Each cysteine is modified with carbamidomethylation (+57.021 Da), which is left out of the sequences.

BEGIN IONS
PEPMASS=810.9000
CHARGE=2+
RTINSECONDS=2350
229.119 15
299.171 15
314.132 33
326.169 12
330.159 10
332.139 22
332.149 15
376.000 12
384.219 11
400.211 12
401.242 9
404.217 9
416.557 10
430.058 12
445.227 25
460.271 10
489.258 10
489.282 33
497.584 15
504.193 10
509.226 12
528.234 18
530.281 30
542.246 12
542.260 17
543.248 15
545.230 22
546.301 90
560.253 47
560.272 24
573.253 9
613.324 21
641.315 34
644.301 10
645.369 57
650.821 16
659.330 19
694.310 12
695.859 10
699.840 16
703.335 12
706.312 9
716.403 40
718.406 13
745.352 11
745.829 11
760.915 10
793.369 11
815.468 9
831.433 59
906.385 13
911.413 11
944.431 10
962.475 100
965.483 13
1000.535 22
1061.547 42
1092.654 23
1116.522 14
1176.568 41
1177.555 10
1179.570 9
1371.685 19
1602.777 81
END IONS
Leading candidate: TETIDVMDAVGSNIR (confidence 99%)
Modifications: none
Calculated monoisotopic mass: 1619.7825 Da
Precursor mass error: +1.8 ppm
Share of listed intensity explained: 48%
Bonds covered: 10 of 14
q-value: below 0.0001
Protein match: NADH-quinone oxidoreductase (nuoG, Q57DU5)
Residues: 227-241
Taxon: Brucella abortus
Order not fixed by the main ion series: T1-E2, S12-R15
Fragment assignments:
- y9, 962.475
- y5, 546.301
- y8, 831.433
- y6, 645.369
- b5, 560.253
- y10, 1061.547
- y11, 1176.568
- y7, 716.403
- b6-H2O, 641.315
- b3-H2O, 314.132
- y4, 489.282
- b4, 445.227
- b6, 659.330
- ID internal, 229.119
- b3, 332.149
- b5-H2O, 542.246
- y13²⁺, 695.859

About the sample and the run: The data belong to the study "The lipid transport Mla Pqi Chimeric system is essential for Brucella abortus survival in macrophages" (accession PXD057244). The specimen is from Brucella abortus. The sample: material: cell lysate; extract: Strep-tag affinity pull-down of MpcA (MagStrep XT beads). The digesting enzyme was trypsin. Source instrument: timsTOF Pro.